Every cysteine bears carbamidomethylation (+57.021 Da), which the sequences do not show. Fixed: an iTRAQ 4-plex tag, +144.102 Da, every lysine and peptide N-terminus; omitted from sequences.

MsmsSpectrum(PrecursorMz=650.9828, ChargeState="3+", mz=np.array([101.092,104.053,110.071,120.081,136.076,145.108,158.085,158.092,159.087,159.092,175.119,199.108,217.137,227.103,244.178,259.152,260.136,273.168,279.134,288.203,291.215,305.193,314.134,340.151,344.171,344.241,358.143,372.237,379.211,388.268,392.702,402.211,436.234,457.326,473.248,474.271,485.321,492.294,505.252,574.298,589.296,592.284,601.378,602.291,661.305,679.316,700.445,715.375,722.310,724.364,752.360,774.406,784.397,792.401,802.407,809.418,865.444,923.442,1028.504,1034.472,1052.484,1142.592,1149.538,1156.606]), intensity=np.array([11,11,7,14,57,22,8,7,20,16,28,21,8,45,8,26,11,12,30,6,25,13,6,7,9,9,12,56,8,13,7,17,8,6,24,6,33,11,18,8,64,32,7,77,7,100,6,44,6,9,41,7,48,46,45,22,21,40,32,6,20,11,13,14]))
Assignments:
- 175.119: y1
- 505.252: y4
- 592.284: y5
- 679.316: y6
- 792.401: y7
- 923.442: y8
- 1052.484: y9
- 1149.538: y10
- 273.168: b1
- 402.211: b2
- 473.248: b3
- 602.291: b4
- 715.375: b5
- 802.407: b6
- 1028.504: b8
- 158.092: y1-17
- 344.171: y2-17
- 661.305: y6-18
- 1034.472: y9-18
- 784.397: b6-18
- 574.298: a4
- 199.108: int. PE-28
- 227.103: int. PE
- 314.134: int. SPE
- 358.143: int. PEM
- 104.053: imm M
- 159.092: imm W
- 145.108: tag ion
Leading candidate: QEAELSPEMISSGSWR
Probability: 99%
Calculated monoisotopic mass: 1949.9275 Da; Bond coverage: 13 of 15; Protein: Phenylalanine--tRNA ligase alpha subunit (Farsa, Q8C0C7); Location: 188-203; Precursor neutral mass: 1949.927 Da

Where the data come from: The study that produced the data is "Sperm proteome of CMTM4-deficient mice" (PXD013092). The material is from Mus musculus. Sample details: material: sperm; itraq mix: Cmtm4 knockout and wild type. Peptides were produced with trypsin as the protease. Mass spectrometer: Q Exactive.